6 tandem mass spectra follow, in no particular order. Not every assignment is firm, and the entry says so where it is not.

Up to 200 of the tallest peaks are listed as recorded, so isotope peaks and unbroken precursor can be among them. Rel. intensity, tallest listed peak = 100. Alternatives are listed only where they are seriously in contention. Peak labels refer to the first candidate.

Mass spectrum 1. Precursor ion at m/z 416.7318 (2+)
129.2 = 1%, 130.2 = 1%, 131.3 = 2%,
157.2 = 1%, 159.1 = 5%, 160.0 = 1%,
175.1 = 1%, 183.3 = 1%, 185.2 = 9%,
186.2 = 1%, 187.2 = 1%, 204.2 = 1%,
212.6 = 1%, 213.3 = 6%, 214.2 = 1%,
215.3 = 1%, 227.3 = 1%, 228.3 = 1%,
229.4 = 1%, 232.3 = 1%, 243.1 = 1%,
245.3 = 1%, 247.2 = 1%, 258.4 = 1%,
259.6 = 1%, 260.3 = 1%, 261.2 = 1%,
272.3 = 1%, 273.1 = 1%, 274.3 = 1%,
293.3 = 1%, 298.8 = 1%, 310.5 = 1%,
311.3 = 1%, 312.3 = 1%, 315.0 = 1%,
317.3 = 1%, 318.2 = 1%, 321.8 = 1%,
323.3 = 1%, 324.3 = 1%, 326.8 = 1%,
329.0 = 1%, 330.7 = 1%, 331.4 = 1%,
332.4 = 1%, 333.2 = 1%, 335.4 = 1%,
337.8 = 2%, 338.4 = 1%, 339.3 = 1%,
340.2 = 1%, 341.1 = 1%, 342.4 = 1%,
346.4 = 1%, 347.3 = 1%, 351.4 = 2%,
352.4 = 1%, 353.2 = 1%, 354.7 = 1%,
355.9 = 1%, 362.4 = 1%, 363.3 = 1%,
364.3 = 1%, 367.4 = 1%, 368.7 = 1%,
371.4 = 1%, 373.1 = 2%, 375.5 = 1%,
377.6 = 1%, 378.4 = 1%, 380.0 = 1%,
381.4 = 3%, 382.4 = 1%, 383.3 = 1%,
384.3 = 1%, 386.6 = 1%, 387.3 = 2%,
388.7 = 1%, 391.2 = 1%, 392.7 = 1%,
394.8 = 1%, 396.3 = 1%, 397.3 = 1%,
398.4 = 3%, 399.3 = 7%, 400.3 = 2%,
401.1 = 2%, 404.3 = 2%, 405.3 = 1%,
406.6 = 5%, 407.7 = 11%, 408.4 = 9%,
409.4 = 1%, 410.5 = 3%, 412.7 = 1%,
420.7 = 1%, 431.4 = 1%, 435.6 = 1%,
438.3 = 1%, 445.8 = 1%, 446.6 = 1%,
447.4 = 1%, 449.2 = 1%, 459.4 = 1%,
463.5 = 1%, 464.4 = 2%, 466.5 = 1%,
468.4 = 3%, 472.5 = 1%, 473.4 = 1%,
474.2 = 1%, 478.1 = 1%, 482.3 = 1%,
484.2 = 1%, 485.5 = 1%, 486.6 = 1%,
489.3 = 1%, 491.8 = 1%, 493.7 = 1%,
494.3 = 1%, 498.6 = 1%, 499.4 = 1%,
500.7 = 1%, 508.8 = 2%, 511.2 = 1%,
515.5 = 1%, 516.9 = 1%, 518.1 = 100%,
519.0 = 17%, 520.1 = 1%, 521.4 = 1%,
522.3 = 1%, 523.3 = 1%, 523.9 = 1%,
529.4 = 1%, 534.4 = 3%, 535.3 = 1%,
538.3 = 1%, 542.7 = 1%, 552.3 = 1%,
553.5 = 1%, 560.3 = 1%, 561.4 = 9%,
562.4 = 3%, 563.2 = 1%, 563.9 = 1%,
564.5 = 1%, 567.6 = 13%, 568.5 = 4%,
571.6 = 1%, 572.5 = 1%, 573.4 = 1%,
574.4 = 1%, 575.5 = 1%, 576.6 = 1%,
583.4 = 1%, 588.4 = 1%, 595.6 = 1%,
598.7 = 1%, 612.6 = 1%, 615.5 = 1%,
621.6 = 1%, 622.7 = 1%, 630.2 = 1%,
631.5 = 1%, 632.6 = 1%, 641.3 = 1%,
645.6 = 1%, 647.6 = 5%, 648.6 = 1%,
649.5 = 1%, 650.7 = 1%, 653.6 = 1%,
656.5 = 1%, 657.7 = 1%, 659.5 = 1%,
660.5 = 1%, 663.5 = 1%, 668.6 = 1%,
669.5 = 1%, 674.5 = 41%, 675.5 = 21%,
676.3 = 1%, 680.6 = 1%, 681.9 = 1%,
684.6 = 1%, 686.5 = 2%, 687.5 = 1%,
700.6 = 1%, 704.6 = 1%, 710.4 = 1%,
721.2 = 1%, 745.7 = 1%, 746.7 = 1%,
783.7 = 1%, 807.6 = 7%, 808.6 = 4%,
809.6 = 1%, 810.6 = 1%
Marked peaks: 337.8 -> y5 2+, 407.7 -> p-H2O 2+, 561.4 -> y4, 562.4 -> y4 isotope, 674.5 -> y5, 675.5 -> y5 isotope
Leading candidate: SALDLWK (prob. 90%)

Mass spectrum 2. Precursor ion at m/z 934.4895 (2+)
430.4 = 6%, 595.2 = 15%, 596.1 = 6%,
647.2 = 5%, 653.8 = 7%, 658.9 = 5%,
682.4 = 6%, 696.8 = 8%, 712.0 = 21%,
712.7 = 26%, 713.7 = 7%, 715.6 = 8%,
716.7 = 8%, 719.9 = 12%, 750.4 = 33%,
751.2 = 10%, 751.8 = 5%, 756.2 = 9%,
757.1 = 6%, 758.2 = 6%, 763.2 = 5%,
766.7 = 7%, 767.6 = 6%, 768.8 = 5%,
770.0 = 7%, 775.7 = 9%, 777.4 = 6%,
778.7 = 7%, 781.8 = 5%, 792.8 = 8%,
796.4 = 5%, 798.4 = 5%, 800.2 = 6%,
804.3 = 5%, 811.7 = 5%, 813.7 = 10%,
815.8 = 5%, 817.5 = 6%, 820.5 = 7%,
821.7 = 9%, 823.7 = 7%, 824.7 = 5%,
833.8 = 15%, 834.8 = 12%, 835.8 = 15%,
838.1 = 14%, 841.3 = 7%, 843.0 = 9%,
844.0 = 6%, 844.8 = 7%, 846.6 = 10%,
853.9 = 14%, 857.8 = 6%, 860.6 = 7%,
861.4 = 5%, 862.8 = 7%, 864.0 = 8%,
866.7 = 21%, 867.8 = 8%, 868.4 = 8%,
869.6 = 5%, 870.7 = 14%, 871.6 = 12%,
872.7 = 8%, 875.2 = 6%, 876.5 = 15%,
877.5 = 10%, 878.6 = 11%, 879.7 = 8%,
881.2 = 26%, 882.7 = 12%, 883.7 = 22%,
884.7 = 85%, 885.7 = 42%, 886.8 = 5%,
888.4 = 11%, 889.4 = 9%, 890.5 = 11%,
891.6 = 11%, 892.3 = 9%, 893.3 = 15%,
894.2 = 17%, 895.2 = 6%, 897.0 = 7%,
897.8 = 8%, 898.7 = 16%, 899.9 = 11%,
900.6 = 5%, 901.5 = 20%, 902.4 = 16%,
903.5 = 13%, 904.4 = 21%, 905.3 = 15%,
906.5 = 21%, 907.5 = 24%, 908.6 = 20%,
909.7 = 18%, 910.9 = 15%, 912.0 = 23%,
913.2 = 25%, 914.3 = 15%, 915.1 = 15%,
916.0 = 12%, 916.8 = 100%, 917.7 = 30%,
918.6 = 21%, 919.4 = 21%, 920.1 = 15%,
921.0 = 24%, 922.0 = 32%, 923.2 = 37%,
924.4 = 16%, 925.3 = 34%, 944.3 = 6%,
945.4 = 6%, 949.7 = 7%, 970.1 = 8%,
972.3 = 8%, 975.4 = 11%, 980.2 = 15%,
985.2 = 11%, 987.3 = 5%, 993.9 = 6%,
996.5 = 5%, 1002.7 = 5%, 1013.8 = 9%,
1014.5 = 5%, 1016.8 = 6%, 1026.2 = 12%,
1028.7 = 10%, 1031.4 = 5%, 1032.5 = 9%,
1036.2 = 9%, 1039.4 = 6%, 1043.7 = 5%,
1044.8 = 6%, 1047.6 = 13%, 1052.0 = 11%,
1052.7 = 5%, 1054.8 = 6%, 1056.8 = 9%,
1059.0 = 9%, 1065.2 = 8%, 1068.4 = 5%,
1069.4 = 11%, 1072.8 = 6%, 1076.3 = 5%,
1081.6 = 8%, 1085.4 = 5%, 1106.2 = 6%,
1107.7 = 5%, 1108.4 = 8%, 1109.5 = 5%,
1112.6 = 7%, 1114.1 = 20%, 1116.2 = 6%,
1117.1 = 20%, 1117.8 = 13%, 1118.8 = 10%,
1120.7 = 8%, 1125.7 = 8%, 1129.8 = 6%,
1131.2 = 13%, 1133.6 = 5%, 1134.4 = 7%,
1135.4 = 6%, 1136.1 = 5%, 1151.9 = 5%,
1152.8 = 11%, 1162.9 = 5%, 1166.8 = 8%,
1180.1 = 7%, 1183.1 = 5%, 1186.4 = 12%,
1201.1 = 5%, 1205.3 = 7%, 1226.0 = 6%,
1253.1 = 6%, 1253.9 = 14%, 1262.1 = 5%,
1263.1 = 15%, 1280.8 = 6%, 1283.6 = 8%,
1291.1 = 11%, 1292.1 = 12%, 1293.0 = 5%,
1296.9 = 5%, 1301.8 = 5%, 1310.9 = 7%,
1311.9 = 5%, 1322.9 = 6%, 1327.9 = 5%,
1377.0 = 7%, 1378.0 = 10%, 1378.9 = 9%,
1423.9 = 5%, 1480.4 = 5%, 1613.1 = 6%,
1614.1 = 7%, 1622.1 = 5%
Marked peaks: none made
Leading candidate: no peptide assigned

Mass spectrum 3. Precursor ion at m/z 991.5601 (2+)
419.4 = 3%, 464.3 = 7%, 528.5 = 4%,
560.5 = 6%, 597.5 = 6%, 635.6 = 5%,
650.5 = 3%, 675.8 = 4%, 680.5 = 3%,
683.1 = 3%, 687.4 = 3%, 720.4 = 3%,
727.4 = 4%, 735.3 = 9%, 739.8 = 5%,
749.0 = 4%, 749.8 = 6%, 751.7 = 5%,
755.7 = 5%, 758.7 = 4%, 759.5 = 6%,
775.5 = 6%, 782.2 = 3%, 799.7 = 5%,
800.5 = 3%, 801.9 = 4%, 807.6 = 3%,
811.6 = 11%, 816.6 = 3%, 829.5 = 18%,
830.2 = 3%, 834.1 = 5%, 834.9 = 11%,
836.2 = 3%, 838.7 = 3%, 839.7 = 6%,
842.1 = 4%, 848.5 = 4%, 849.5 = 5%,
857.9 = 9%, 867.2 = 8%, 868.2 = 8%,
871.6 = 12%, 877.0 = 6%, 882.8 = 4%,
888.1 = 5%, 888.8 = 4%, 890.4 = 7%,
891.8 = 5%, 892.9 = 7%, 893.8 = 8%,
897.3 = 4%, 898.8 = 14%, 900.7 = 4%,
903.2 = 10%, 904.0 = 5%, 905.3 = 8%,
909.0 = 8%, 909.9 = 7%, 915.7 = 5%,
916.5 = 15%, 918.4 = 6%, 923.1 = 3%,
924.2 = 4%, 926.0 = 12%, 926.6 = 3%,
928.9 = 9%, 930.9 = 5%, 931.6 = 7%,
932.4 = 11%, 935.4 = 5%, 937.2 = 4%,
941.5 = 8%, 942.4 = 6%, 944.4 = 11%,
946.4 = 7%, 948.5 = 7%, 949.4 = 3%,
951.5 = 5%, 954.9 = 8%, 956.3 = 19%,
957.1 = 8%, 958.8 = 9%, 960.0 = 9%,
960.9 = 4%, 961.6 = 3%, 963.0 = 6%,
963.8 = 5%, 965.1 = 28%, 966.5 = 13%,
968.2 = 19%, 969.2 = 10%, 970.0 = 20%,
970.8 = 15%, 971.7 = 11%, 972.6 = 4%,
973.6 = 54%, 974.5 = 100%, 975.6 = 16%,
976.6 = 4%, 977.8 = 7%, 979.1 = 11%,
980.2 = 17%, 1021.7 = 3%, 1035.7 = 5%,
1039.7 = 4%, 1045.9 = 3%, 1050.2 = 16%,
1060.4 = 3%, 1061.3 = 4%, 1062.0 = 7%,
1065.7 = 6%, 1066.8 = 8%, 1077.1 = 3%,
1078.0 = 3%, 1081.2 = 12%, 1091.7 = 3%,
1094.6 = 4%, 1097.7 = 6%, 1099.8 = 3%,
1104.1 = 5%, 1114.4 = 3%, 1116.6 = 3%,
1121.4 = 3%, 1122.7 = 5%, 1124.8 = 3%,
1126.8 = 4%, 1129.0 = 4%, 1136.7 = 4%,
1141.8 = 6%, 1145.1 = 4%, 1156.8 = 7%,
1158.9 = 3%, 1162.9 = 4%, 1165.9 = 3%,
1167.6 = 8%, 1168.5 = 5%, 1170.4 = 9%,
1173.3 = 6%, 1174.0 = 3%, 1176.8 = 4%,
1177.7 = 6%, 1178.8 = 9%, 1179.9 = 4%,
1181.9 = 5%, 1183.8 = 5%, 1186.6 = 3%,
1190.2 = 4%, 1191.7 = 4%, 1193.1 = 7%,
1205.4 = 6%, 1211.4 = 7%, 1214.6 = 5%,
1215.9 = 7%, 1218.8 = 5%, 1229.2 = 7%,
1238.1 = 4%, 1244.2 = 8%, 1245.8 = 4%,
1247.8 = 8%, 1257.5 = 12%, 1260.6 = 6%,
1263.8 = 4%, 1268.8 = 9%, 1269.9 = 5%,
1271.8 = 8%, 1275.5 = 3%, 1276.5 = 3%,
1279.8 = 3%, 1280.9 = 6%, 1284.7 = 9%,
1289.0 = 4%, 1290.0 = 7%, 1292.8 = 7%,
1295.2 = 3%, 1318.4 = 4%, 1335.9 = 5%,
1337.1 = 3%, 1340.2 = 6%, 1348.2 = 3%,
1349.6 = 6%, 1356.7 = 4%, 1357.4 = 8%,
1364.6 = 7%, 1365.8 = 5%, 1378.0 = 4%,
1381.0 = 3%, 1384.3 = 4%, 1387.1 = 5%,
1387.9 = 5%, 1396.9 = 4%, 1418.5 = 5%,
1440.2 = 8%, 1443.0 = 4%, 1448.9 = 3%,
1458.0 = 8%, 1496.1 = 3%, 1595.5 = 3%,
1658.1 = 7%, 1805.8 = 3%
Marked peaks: none made
Leading candidate: unknown

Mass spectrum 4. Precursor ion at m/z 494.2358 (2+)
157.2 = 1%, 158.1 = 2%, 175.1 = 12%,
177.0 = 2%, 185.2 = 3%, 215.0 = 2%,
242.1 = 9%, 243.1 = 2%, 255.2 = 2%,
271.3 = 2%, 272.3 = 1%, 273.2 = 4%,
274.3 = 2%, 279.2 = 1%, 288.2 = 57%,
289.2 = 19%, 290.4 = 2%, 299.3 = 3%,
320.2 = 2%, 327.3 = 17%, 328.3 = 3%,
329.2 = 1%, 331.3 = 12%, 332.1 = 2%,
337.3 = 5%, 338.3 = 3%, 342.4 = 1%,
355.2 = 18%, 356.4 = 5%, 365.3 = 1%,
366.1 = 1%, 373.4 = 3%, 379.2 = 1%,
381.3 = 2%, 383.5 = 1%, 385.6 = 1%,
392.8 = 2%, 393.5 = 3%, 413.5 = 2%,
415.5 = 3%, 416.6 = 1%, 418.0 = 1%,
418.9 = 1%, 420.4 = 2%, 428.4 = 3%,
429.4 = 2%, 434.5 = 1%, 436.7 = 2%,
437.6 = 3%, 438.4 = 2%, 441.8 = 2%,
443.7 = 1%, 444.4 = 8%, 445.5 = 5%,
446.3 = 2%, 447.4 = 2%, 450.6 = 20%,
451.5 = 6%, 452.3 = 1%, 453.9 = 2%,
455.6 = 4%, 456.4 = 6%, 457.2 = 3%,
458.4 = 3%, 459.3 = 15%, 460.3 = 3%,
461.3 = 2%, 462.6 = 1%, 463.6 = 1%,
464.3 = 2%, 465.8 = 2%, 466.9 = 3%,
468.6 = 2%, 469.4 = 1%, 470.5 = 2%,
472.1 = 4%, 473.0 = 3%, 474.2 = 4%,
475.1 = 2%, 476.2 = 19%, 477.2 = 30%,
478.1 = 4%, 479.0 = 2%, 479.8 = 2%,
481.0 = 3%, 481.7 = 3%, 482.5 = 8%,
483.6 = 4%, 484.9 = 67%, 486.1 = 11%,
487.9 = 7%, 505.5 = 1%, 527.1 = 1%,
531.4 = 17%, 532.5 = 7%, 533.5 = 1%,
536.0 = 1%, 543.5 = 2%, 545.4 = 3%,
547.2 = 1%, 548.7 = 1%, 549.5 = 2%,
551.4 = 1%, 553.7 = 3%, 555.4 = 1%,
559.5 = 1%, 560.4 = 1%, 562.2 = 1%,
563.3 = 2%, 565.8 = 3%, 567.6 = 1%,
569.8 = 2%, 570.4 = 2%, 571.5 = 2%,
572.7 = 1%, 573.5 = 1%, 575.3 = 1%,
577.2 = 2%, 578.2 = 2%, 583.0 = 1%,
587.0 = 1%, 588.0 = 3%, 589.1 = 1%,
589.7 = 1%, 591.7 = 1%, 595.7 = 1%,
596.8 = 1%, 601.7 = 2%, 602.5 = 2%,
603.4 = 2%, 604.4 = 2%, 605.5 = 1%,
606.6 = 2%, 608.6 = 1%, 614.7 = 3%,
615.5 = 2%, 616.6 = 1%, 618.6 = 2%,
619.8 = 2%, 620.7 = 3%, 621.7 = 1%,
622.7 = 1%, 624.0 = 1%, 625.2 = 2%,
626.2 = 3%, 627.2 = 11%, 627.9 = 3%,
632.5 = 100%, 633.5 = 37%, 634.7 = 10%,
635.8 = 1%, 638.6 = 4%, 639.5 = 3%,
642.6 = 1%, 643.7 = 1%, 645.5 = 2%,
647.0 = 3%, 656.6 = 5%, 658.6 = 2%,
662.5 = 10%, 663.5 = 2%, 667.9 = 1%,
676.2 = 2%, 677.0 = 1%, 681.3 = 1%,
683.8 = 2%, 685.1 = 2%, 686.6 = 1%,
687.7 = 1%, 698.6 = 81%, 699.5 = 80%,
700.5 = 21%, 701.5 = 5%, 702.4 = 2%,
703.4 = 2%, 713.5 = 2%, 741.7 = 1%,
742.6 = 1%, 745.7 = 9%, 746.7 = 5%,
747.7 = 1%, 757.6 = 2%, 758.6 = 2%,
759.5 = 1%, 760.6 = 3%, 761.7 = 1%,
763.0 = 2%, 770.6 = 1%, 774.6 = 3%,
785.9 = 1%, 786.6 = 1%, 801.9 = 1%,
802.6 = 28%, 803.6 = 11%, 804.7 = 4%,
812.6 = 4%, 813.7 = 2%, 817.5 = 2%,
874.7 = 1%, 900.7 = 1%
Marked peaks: none made
Leading candidate: none found

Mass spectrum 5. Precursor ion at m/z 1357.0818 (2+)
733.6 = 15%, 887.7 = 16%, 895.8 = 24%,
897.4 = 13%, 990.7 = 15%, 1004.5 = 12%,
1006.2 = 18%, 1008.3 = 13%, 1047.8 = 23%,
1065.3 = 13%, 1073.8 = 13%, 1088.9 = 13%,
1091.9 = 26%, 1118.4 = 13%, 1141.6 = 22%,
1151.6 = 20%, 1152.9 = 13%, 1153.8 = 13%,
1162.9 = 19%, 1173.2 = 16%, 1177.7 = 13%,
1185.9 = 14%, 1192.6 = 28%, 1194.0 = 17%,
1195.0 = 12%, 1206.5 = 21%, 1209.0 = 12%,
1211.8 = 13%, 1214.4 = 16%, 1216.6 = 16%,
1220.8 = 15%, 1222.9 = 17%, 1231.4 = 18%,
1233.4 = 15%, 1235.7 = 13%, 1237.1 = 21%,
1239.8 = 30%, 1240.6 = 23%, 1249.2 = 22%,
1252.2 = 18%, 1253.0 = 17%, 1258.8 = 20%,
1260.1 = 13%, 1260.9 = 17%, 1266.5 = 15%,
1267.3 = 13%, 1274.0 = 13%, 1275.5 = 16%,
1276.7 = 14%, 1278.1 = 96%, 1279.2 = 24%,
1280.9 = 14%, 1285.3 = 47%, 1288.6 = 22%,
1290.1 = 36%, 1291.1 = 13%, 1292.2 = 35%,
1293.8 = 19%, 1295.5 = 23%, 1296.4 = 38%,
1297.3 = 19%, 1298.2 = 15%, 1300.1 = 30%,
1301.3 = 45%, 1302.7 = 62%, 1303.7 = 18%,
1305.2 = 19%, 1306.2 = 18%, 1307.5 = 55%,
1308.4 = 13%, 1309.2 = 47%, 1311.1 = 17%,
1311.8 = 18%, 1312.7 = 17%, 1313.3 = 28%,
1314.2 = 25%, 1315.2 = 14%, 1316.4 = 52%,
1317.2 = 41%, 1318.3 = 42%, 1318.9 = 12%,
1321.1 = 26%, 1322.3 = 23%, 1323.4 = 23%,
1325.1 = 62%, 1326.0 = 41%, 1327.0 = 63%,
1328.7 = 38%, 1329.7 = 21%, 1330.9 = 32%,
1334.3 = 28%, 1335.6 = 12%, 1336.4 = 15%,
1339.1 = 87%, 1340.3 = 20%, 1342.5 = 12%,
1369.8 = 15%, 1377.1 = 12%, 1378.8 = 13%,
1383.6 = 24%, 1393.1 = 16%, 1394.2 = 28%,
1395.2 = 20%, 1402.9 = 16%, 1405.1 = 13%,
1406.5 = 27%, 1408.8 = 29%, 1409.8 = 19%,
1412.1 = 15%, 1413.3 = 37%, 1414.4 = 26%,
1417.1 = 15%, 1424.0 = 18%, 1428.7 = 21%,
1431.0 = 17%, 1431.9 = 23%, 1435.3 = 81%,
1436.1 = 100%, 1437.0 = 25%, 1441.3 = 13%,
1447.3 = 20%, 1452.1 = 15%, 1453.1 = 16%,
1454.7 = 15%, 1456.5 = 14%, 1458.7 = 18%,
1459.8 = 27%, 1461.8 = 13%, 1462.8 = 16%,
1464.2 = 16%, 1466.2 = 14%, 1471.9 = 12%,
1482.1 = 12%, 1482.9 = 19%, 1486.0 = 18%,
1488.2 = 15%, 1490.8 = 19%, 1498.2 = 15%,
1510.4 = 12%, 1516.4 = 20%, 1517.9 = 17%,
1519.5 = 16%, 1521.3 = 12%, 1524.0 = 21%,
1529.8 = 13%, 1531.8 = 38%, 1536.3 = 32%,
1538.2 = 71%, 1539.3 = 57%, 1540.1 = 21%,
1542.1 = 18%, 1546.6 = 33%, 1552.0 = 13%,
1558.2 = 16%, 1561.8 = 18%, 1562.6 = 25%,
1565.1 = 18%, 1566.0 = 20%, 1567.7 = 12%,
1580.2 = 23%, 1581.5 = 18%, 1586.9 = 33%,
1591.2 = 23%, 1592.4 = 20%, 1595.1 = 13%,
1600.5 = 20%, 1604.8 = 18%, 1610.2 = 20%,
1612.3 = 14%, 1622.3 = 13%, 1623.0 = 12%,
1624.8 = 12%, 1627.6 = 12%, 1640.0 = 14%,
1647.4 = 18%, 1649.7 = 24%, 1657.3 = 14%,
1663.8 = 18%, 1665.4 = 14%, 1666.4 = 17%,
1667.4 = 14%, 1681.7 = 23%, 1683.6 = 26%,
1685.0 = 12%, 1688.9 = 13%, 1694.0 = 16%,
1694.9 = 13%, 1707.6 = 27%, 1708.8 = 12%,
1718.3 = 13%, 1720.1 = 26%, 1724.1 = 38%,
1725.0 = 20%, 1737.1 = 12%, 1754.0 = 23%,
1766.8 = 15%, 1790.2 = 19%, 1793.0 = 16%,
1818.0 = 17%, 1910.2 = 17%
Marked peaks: 1275.5 -> b12-H2O
Leading candidate: [Acetyl]-ADDFEIADAGMDEEAGM[Oxidation]EATSAAPLK (prob. 45%)

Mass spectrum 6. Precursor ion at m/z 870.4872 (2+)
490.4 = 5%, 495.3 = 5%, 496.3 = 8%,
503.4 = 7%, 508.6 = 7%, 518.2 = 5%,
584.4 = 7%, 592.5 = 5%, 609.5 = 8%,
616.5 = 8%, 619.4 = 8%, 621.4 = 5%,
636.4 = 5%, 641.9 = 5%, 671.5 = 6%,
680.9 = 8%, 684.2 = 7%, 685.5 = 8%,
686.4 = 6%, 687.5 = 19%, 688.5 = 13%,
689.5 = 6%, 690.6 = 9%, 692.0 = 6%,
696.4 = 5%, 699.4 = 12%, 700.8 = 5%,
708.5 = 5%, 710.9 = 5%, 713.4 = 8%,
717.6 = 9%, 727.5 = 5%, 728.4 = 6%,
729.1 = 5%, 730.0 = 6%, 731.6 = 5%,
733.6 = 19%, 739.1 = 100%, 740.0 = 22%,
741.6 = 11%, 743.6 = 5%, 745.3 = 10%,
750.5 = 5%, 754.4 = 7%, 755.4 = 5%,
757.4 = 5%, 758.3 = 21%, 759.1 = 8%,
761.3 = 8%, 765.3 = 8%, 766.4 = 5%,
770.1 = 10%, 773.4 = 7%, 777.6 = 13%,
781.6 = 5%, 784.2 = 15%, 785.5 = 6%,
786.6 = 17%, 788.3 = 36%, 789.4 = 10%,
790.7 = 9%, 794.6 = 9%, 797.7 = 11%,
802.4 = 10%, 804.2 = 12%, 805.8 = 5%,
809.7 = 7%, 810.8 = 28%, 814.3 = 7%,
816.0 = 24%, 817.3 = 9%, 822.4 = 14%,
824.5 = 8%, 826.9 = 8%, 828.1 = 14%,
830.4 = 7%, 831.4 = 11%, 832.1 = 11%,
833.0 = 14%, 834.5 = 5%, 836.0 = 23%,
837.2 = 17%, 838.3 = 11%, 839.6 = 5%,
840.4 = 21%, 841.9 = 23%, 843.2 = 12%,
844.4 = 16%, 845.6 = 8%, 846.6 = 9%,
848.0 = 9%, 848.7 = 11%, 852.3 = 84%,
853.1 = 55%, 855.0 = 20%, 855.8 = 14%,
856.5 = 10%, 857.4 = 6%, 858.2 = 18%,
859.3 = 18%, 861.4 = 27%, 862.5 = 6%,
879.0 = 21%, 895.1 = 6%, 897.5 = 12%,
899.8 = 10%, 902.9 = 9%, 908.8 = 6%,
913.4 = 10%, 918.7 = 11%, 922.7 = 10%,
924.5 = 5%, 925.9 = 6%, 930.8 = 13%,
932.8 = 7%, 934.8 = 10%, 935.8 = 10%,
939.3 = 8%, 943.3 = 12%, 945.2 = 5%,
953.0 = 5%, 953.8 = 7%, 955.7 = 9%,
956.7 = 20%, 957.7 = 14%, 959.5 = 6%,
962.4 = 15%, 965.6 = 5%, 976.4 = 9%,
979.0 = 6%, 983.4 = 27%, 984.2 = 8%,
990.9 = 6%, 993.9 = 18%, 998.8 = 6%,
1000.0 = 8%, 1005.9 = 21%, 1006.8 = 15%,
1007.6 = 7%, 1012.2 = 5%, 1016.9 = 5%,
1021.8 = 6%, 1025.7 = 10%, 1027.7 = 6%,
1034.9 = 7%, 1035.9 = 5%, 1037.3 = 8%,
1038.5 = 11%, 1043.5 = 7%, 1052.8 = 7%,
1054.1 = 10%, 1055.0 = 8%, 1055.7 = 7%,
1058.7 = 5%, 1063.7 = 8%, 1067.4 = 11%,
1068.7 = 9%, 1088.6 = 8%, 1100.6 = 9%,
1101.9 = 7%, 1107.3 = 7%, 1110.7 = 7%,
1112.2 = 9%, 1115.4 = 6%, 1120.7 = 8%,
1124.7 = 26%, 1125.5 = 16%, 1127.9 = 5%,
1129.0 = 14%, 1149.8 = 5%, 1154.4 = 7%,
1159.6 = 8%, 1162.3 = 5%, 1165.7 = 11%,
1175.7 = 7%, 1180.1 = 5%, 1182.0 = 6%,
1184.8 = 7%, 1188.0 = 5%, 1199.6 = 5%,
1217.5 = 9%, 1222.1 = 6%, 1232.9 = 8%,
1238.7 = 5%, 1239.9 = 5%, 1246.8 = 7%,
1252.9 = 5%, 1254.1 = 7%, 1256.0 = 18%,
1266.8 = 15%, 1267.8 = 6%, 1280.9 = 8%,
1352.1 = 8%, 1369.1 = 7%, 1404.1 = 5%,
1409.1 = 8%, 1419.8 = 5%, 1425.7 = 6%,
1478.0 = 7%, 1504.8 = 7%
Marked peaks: 503.4 -> y5, 616.5 -> y6, 687.5 -> y7, 728.4 -> b6, 786.6 -> y8, 824.5 -> b7-NH3, 899.8 -> y9, 1124.7 -> b10, 1125.5 -> b10 isotope
Leading candidate: NQEIQDLIVALGLGTR (prob. 25%)

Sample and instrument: The sample material stems from Selaginella moellendorffii. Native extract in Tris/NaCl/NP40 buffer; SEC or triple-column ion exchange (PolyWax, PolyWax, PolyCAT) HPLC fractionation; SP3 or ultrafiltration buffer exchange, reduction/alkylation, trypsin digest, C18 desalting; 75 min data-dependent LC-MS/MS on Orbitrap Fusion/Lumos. The proteins underwent trypsin digestion. Spectrometer: Orbitrap Fusion Lumos. Fragments were measured at unit resolution, so match them within 0.5 m/z.